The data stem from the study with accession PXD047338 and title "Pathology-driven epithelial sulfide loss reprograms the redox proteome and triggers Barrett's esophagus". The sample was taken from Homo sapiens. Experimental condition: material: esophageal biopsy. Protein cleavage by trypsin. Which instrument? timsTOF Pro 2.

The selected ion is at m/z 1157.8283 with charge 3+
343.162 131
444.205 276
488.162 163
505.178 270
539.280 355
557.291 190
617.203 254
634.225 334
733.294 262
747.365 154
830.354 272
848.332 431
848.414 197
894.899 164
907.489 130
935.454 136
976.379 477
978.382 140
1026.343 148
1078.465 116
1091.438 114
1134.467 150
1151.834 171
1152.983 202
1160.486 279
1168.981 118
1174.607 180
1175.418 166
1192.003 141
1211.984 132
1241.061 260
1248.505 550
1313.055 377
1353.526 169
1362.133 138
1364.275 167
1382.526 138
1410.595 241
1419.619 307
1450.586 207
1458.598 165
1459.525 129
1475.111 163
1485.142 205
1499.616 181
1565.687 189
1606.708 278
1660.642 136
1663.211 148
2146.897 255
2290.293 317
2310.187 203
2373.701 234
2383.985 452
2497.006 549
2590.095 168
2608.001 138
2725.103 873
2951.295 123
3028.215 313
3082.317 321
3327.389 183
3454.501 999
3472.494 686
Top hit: DNLTLW(kyn)TSDM(ox)QGDGEEQNKEALQDVEDENQ
Posterior probability: 0.90
Mass error: +2.6 ppm
Explained intensity: 42%
Backbone bonds with an ion: 16 of 29
Species: Homo sapiens
Measured neutral mass: 3470.463 Da
Peak annotations: 343.16 is b3 | 444.21 is b4 | 488.16 is y4-NH3 | 539.28 is b5-H2O | 557.29 is b5 | 617.20 is y5-NH3 | 634.23 is y5 | 733.29 is y6 | 747.37 is b6 | 848.33 is y7 | 848.41 is b7 | 894.90 is y15(2+) | 935.45 is b8 | 976.38 is y8 | 1151.83 is p-H2O(3+) | 1160.49 is y10 | 1192.00 is b21(2+) | 1410.60 is b25-H2O(2+) | 1419.62 is b25(2+) | 1475.11 is b26-H2O(2+) | 1663.21 is b29(2+) | 2146.90 is y19 | 2725.10 is y24 | 3028.22 is y26 | 3082.32 is b27